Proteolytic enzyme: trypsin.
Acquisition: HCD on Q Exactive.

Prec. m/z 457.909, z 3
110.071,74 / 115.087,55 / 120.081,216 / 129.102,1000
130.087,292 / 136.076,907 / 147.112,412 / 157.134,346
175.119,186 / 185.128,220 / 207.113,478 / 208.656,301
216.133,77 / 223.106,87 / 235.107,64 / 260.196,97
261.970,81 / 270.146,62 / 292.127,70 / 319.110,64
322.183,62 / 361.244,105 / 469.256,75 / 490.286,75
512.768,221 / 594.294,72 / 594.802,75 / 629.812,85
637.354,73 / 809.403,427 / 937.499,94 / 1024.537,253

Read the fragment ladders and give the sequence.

Precursor at m/z 457.909 and 3+, hence neutral mass 1370.705 Da.

y ions read from the C-terminal end; the starting point is water plus a proton (19.018):
y1 147.112: +128.094 = K
y2 260.196: +113.084 = L/I
y3 361.244: +101.048 = T
y4 490.286: +129.042 = E
y5 637.354: +147.068 = F
y6 809.403: +172.049 = D(+57.02)
y7 937.499: +128.096 = K
y8 1024.537: +87.038 = S
Subtract the last y ion from the whole peptide (MH+): 347.18 = a stretch that the mass alone does not identify

That gives [347.18]SKD(+57.02)FETLK; these steps do not settle the rest. L = Leu or Ile.

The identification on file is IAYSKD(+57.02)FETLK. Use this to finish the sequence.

347.18 = IAY (calculated 347.185)
Total: 1370.708 Da calculated, 1370.705 Da from the precursor.

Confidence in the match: probable
Explained peaks:
147.112  y(1)+
260.196  y(2)+
361.244  y(3)+
490.286  y(4)+
637.354  y(5)+
809.403  y(6)+
937.499  y(7)+
469.256  y(7)++
1024.537  y(8)+
512.768  y(8)++
594.294  y(9)++
629.812  y(10)++
185.128  b(2)+
129.102  y(1)-H2O+
130.087  y(1)-NH3+
157.134  a(2)+
207.113  internal AY-CO
216.133  internal SK
235.107  internal AY
120.081  imm. F
136.076  imm. Y